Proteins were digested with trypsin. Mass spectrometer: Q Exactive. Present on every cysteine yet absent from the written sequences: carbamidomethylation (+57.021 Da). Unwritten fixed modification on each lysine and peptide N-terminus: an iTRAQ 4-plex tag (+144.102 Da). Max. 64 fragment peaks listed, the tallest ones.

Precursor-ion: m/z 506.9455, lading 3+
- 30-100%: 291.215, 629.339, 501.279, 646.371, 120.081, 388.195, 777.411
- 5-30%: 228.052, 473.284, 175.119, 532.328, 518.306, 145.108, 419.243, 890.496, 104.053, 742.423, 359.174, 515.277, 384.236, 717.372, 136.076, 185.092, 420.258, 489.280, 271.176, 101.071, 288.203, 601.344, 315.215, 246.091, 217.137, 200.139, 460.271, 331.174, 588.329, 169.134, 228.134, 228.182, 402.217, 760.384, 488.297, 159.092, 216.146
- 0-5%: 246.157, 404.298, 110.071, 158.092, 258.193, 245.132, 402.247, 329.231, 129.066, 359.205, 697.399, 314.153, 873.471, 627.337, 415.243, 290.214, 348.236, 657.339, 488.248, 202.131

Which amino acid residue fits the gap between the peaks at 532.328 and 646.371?
Between the peaks lies a gap of 114.043, matching asparagine (N), for which the residue mass is 114.043.

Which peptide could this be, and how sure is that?
1) GEGLQLMNLMLR - 99%

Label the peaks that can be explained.
175.12: y(1), 288.20: y(2), 419.24: y(3), 532.33: y(4), 646.37: y(5), 777.41: y(6), 890.50: y(7), 202.13: b(1), 331.17: b(2), 388.20: b(3), 501.28: b(4), 629.34: b(5), 742.42: b(6), 873.47: b(7), 158.09: y(1)-NH3, 271.18: y(2)-NH3, 402.22: y(3)-NH3, 760.38: y(6)-NH3, 473.28: a(4), 601.34: a(5), 200.14: internal NL-CO, 217.14: internal LM-CO, 228.13: internal NL, 245.13: internal LM, 246.09: internal MN, 359.17: internal LMN, 101.07: Imm-Q, 104.05: Imm-M, 145.11: cleaved tag